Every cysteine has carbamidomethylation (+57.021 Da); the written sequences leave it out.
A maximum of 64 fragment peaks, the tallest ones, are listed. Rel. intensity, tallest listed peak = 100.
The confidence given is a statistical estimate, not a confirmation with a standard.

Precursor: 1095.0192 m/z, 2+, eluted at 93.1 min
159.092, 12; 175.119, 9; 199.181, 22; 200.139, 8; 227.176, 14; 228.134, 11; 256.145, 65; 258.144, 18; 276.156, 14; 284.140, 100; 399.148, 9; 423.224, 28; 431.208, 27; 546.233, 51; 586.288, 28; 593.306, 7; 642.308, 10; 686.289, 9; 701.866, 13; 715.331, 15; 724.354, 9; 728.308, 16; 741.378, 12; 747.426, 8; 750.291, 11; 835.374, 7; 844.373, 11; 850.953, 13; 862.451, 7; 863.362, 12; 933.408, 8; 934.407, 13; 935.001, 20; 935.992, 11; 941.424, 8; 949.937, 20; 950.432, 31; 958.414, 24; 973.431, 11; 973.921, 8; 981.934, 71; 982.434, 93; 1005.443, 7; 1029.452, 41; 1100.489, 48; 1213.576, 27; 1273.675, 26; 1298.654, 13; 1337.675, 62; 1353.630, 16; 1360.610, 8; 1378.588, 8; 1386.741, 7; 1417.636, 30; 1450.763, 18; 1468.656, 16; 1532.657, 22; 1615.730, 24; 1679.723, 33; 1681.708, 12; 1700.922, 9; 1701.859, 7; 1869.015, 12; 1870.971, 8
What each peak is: 159.092 -> imm W, 199.181 -> a(2), 227.176 -> b(2), 258.144 -> y(2)-H2O, 276.156 -> y(2), 423.224 -> y(3), 431.208 -> internal PWF, 546.233 -> internal PWFD, 586.288 -> y(4), 715.331 -> y(5), 750.291 -> internal PWFDGM[+15.9949], 844.373 -> y(6), 933.408 -> y(15)^2, 949.937 -> y(16)-CH4SO^2, 950.432 -> y(16)-CH4SO^2 isotope, 958.414 -> y(7), 981.934 -> y(16)^2, 982.434 -> y(16)^2 isotope, 1029.452 -> y(8), 1100.489 -> y(9), 1213.576 -> y(10), 1353.630 -> y(12)-CH4SO, 1360.610 -> y(11), 1417.636 -> y(12), 1468.656 -> y(13)-CH4SO, 1532.657 -> y(13), 1615.730 -> y(14)-CH4SO, 1679.723 -> y(14)
Candidate: LLPWFDGM[+15.9949]LAANEEYFEK - 99%
Mods: oxidation on M8
Elemental formula: C103H145N21O30S
Calculated monoisotopic mass: 2188.0187 Da
Precursor error: +2.4 ppm
Intensity explained: 57%
Bonds covered: 15 of 17
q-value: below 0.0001
From protein: fructose-bisphosphate aldolase (Esi_0138_0072, D7FJY2)
Observed mass: 2188.024 Da
Order taken from the database: E17-K18

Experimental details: Biological source: Ectocarpus siliculosus. Conditions of this sample: strain: Ec32; material: histones from isolated nuclei; extract: acid-extracted histones, SDS-PAGE gel band, protease digest. Proteins were subjected to digestion with trypsin. The instrument in this experiment was Q Exactive HF-X; ions were fragmented by HCD.